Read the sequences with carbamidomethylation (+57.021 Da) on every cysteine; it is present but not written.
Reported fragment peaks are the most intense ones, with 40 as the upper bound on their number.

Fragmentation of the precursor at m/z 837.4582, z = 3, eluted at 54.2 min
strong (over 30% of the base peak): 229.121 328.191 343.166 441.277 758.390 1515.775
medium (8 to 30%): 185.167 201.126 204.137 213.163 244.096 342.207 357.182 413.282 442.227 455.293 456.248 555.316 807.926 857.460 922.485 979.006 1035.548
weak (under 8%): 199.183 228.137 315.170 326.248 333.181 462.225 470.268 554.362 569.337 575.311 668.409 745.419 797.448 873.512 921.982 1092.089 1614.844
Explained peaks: [(204.14, "y2 +GK"), (333.18, "y3 +E"), (462.23, "y4 +E"), (575.31, "y5 +L"), (745.42, "y7 +GI"), (873.51, "y8 +K"), (1515.78, "y14"), (758.39, "y14++"), (1614.84, "y15 +V"), (807.93, "y15++"), (857.46, "y16++ +V"), (921.98, "y17++ +E"), (979.01, "y18++ +N"), (1035.55, "y19++ +I"), (1092.09, "y20++ +L"), (229.12, "b2 +VE"), (328.19, "b3 +V"), (441.28, "b4 +L"), (554.36, "b5 +I"), (668.41, "b6 +N"), (797.45, "b7 +E"), (315.17, "y3-H2O"), (201.13, "a2"), (413.28, "a4"), (185.17, "internal-VL-CO"), (213.16, "internal-VL"), (228.14, "internal-IN"), (244.10, "internal-NE"), (326.25, "internal-VLI"), (342.21, "internal-EVL"), (343.17, "internal-NEV"), (357.18, "internal-INE"), (455.29, "internal-EVLI"), (456.25, "internal-INEV"), (470.27, "internal-LINE"), (922.49, "y17++ isotope")]
ID: VEVLINEVVPTEEADKGILEEGK, confident, 99%
Modifications: none; Theoretical neutral mass: 2509.3163 Da; Error: +14.5 ppm; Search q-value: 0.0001; From protein: DUF1149 family protein (RAK27_00700, A0AAW9JY84); Location: 28-50; Measured neutral mass: 2509.353 Da

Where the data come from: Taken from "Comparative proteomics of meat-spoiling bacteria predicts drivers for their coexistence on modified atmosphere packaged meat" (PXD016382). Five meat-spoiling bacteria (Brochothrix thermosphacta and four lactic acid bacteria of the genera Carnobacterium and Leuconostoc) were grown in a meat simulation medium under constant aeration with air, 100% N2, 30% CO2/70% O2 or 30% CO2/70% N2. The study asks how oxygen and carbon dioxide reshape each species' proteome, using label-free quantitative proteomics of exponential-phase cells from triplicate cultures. Enzyme: trypsin. MS2 spectra: HCD, acquired on Q Exactive HF-X.